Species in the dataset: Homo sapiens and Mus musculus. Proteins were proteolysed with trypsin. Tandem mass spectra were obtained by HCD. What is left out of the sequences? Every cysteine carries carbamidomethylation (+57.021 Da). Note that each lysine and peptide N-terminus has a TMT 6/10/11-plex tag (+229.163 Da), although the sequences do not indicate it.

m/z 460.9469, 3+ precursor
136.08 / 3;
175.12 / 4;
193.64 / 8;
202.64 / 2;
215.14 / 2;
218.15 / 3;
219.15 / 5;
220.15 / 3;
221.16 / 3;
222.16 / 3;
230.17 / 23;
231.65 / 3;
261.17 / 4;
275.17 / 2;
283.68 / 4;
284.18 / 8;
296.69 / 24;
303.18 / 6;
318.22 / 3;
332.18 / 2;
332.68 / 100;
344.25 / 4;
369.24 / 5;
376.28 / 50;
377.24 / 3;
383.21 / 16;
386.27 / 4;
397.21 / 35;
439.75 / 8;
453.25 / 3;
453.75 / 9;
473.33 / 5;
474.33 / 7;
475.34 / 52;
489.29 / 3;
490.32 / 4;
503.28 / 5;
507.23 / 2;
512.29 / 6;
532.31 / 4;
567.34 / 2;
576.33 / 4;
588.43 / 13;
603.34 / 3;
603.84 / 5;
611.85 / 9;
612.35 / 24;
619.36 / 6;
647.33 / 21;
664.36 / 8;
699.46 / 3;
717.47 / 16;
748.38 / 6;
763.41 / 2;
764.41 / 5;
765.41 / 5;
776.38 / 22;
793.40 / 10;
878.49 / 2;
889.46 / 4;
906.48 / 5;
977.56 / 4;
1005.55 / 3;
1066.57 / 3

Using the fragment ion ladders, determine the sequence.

Taking the precursor at m/z 460.9469 with its charge of 3+, we get a neutral mass of 1379.819 Da.

Series: y; read from: C-terminus; start: water plus a proton (19.018):
y1 376.28: +357.26 = K(+229.16)
y2 475.34: +99.06 = V
y3 588.43: +113.09 = L/I
y4 717.47: +129.04 = E
Mass difference, last y ion to MH+: 663.36 = a gap, left open

For the b series, read from the N-terminus and start from a proton (1.007):
b1 386.27: +385.26 = R with the terminal +229.16
b3 664.36: +278.09 = tentatively D + Y, or F + M, or M + M(+15.99), order unknown
b4 793.40: +129.04 = E
b5 906.48: +113.08 = L/I
b6 1005.55: +99.07 = V
MH+ less water exceeds the last b ion by 357.27, corresponding to K(+229.16)

Putting the steps together: R(278.09 Da)ELVK. This is not a full sequence. Leu and Ile weigh the same, so both are written L.

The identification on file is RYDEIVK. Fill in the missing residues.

The gap of 278.09 is YD, calculated 278.090.
Calculated mass 1379.818 Da; observed 1379.819 Da.

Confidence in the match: near certain, 99%
Peak assignments: 136.08 (Imm-Y), 193.64 (b1 2+), 230.17 (whole tag), 275.17 (b2 2+), 332.68 (b3 2+), 376.28 (y1), 386.27 (b1), 397.21 (b4 2+), 453.75 (b5 2+), 475.34 (y2), 503.28 (b6 2+), 532.31 (b2-NH3), 588.43 (y3), 647.33 (b3-NH3), 664.36 (b3), 699.46 (y4-H2O), 717.47 (y4), 776.38 (b4-NH3), 793.40 (b4), 878.49 (a5), 889.46 (b5-NH3), 906.48 (b5), 977.56 (y6-H2O), 1005.55 (b6)